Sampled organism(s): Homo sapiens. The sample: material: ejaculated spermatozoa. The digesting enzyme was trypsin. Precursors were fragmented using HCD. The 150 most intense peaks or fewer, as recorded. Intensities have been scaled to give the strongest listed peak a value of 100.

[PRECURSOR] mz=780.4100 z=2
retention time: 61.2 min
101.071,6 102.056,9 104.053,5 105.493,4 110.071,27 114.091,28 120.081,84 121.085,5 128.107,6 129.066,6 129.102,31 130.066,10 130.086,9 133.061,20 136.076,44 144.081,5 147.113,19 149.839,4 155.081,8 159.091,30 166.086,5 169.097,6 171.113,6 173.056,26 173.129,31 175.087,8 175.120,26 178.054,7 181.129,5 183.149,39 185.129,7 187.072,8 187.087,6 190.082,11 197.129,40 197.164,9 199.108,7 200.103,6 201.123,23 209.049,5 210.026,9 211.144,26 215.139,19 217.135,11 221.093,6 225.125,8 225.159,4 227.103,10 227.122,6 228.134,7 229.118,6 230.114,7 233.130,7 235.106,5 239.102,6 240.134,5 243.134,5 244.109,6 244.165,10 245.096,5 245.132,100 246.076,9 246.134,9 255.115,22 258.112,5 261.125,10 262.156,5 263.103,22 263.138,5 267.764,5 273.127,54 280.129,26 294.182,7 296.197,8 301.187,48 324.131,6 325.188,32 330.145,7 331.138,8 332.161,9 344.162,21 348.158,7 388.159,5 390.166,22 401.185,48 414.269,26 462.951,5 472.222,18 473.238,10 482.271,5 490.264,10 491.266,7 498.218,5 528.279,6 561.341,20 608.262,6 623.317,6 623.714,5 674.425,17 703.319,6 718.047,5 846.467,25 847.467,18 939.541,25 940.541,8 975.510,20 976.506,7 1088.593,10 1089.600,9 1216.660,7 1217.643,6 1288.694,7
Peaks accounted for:
mz,ion
147.113,y1
244.165,y2
301.187,y3
414.269,y4
561.341,y5
674.425,y6
846.467,y8
975.510,y9
1088.593,y10
1216.660,y12
273.127,b2
344.162,b3
401.185,b4
472.222,b5
129.102,y1-H2O
130.086,y1-NH3
255.115,b2-H2O
114.091,a1
245.132,a2
200.103,internal AGA
102.056,imm. E
104.053,imm. M
120.081,imm. F
121.085,imm. F isotope
246.134,a2 isotope
847.467,y8 isotope
976.506,y9 isotope
1089.600,y10 isotope
Assignment: [+42.0106]-VMAGALEGDIFIGPK
Reliability: 70%
Other candidates: [+42.0106]-VMAGALEGDLFIGPK (30%)
Leucine and isoleucine cannot be told apart here.
Precursor neutral mass: 1558.805 Da